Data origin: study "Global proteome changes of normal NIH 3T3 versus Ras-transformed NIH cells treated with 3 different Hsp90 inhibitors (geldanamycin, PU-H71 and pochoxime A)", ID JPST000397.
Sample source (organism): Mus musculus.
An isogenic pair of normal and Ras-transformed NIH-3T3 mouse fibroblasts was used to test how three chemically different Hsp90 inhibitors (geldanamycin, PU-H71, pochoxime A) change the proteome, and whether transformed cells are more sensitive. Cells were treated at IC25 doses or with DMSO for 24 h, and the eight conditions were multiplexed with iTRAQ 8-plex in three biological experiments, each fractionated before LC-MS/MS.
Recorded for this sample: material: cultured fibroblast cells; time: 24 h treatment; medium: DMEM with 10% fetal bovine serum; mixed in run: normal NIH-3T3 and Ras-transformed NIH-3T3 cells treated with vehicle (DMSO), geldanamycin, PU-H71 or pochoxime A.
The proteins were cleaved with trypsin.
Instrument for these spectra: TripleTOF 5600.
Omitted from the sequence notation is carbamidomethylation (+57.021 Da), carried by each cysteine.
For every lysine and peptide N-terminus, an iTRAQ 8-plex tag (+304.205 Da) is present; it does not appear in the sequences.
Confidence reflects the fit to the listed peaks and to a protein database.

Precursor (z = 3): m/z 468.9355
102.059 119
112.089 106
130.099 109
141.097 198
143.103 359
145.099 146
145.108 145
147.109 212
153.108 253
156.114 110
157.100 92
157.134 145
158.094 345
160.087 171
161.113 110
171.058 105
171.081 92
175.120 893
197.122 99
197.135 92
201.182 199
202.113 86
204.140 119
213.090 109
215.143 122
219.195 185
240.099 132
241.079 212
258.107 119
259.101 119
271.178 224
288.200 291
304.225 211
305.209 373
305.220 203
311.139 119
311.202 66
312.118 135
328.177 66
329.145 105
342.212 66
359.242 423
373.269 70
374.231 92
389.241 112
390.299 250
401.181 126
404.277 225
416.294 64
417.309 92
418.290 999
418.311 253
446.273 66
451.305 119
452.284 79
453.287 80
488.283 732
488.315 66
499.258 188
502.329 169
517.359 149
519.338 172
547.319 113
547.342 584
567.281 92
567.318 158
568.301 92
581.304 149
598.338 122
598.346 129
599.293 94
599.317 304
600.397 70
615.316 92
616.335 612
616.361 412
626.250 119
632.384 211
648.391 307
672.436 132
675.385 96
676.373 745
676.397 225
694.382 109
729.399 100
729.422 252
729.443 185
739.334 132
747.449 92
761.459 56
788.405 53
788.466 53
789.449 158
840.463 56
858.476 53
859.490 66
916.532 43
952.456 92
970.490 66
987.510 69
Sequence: IEELQEALR
Est. probability: 99%
Modified residues: only the fixed ones | Chemical formula: C54[13C]7H105N16[15N]O20 | Precursor mass error: -5.7 ppm | Share of listed intensity explained: 44% | Cleavages seen: 8 of 8 | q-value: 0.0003 | Species: Mus musculus | Neutral mass: 1403.785 Da
Assigned peaks:
mz,ion
175.120,y1
288.200,y2
359.242,y3
488.283,y4
616.335,y5
729.422,y6
858.476,y7
987.510,y8
418.290,b1
547.342,b2
676.373,b3
158.094,y1-NH3
271.178,y2-NH3
342.212,y3-NH3
598.338,y5-H2O
599.317,y5-NH3
840.463,y7-H2O
970.490,y8-NH3
390.299,a1
519.338,a2
648.391,a3
240.099,internal QE-H2O
258.107,internal QE
329.145,internal QEA